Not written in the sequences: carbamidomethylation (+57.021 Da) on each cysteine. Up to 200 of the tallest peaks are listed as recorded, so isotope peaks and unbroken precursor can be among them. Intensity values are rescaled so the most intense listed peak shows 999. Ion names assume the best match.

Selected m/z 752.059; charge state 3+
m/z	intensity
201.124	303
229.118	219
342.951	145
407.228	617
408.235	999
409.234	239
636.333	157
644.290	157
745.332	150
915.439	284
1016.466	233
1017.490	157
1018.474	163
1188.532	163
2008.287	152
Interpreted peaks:
* 644.290 = y5
* 745.332 = y6 +T
* 915.439 = y8 +AV
* 229.118 = b2 +DL
* 201.124 = a2
ID: DLLQAIGGKENVTAVTHCATR
Estimated probability: 60%
Measured neutral mass: 2253.155 Da

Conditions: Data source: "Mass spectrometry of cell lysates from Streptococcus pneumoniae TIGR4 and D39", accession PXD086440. Species in the dataset: Streptococcus pneumoniae TIGR4 and Streptococcus pneumoniae D39. Filtered lysates separated on Superdex 75 SEC; fractions 4-5 concentrated (10 kDa cutoff), run on 12% SDS-PAGE, Coomassie-stained bands excised and trypsin-digested; LC-MS/MS on Q Exactive HF. Sample details: strain: TIGR4; genotype: wild type; material: cell lysate; extract: size-exclusion fractions 4-5, >10 kDa, SDS-PAGE band. enzyme=trypsin. Instrument: Q Exactive HF.